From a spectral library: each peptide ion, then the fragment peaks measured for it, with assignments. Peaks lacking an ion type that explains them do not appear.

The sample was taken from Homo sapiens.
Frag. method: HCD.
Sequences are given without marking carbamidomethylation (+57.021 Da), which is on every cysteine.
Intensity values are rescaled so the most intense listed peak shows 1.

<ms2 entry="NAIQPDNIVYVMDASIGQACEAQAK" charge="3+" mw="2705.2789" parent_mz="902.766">
<mzs>186.087 218.149 235.143 242.148 247.073 263.138 282.143 290.079 299.170 318.111 327.130 328.196 329.181 346.141 346.207 361.115 417.245 427.228 440.211 444.205 509.206 539.283 546.286 702.344 706.315 777.353 849.415 866.435 888.395 905.408 948.485 962.433 965.496 1075.515 1111.543 1128.567 1162.550 1210.604 1227.641 1233.584 1348.602 1479.663 1578.736 1613.760</mzs>
<intensities>0.200 0.102 0.050 0.047 0.057 0.051 0.040 0.041 0.484 0.049 0.089 0.066 0.065 0.066 0.077 0.066 0.163 0.104 0.152 0.043 0.096 0.126 0.081 0.096 0.285 0.273 0.069 0.165 0.076 0.134 0.090 1.000 0.225 0.158 0.057 0.160 0.185 0.041 0.103 0.089 0.120 0.111 0.054 0.041</intensities>
<label>"b2" "y2" "internal VY-CO" "internal IQ" "internal MD" "internal VY" "b3-NH3" "internal CE" "b3" "internal MDA" "internal PDN" "y3-H2O" "y3-NH3" "internal VMD" "y3" "internal ACE" "y4" "b4" "internal PDNI" "y8-H2O++" "internal YVMD" "internal PDNIV" "y5" "internal PDNIVY" "y6" "y7" "b8-NH3" "b8" "y8-NH3" "y8" "b9-NH3" "y9" "b9" "y10" "b10-NH3" "b10" "y11" "b11-NH3" "b11" "y12" "y13" "y14" "y15" "b15-H2O"</label>
</ms2>
Conf.: very strong

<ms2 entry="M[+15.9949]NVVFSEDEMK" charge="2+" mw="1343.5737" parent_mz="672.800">
<mzs>102.056 104.053 120.081 129.103 130.087 147.113 189.088 198.088 217.083 245.057 262.086 278.154 297.157 333.160 343.143 344.128 361.155 389.186 407.197 460.224 522.225 633.255 651.267 664.288 738.298 885.369 984.435 1083.499</mzs>
<intensities>0.141 0.047 0.571 0.224 0.113 0.225 0.156 0.199 0.153 0.185 0.925 0.190 0.194 0.105 0.040 0.098 1.000 0.111 0.100 0.047 0.098 0.041 0.042 0.045 0.391 0.771 0.895 0.173</intensities>
<label>"immonium E" "immonium M" "immonium F" "y1-H2O" "y1-NH3" "y1" "internal SE-CO" "b2-CH4SO" "internal SE" "b2-NH3" "b2" "y2" "b3-CH4SO" "a3" "b3-H2O" "b3-NH3" "b3" "y3-H2O" "y3" "b4" "y4" "y5-H2O" "y5" "parent-NH3++" "y6" "y7" "y8" "y9"</label>
</ms2>
Conf.: very strong

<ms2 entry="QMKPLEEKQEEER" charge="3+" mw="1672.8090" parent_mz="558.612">
<mzs>175.119 183.150 211.145 242.096 304.163 336.652 340.187 409.704 433.206 465.221 469.230 474.226 544.238 552.607 562.249 597.326 643.815 672.296 673.284 690.306 707.869 818.401 838.415 839.403 947.449</mzs>
<intensities>0.773 0.202 0.306 0.395 0.892 0.189 0.181 0.118 0.340 0.341 0.148 0.105 0.116 0.653 0.772 0.118 0.908 0.421 0.537 1.000 0.137 0.367 0.117 0.115 0.147</intensities>
<label>"y1" "internal PL-CO" "internal PL" "b2-H2O" "y2" "y5-H2O++" "internal PLE" "y6++" "y3" "y7-H2O++" "internal PLEE" "y7++" "y4-H2O" "parent-H2O+++" "y4" "internal PLEEK" "y10++" "y5-H2O" "y5-NH3" "y5" "y11++" "y6" "b7-H2O" "b7-NH3" "y7"</label>
</ms2>
Conf.: very strong

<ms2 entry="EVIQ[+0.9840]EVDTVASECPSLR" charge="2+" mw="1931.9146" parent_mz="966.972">
<mzs>102.057 133.044 175.120 185.093 201.124 215.141 229.120 243.135 259.094 324.194 342.205 372.180 453.232 471.249 472.293 582.283 600.288 632.321 699.362 761.358 848.403 897.422 919.435 1014.505 1018.497 1019.497 1119.544 1234.580 1333.626 1334.632 1591.704</mzs>
<intensities>0.053 0.194 0.199 0.047 0.449 0.183 0.387 0.253 0.177 0.151 0.162 0.236 0.052 0.168 0.380 0.125 0.205 0.298 0.080 0.157 0.452 0.130 1.000 0.063 0.174 0.175 0.194 0.390 0.073 0.079 0.047</intensities>
<label>"a1" "immonium C(cam)" "y1" "internal PS" "a2" "internal IQ[+0.9840]-CO" "b2" "internal IQ[+0.9840]" "internal Q[+0.9840]E" "b3-H2O" "b3" "internal IQ[+0.9840]E" "b4-H2O" "b4" "y4" "b5-H2O" "b5" "y5" "b6" "y6" "y7" "b8-H2O" "y8" "b9" "y9" "y9 isotope" "y10" "y11" "y12" "y12 isotope" "y14"</label>
</ms2>
Conf.: very strong

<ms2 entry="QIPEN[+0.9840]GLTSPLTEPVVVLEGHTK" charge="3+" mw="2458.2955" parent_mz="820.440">
<mzs>169.133 183.149 197.128 199.107 211.143 214.154 224.138 227.102 242.149 296.196 399.149 441.234 442.240 512.232 539.817 553.272 571.284 613.282 684.366 759.925 783.435 882.503 923.445 941.456 981.567 996.529 1060.614 1061.601 1078.623 1101.078 1109.583 1308.712 1518.858</mzs>
<intensities>0.272 0.105 0.468 0.078 0.101 0.698 0.046 0.134 0.264 0.095 0.099 0.086 0.267 0.152 0.320 0.046 0.290 0.092 0.370 0.116 0.429 0.428 0.140 0.109 0.109 0.047 0.103 0.102 1.000 0.118 0.356 0.173 0.209</intensities>
<label>"internal PV-CO" "internal IP-CO" "internal PV" "internal PE-CO" "internal IP" "a2" "b2-H2O" "internal PE" "b2" "internal PVV" "internal PEN[+0.9840]G" "internal PLTE" "y4" "internal PEN[+0.9840]GL" "y10++" "y5-H2O" "y5" "internal PEN[+0.9840]GLT" "y6" "y14++" "y7" "y8" "b9-H2O" "b9" "y9" "y19++" "y10-H2O" "y10-NH3" "y10" "y21-NH3++" "y21++" "y12" "y14"</label>
</ms2>
Conf.: very strong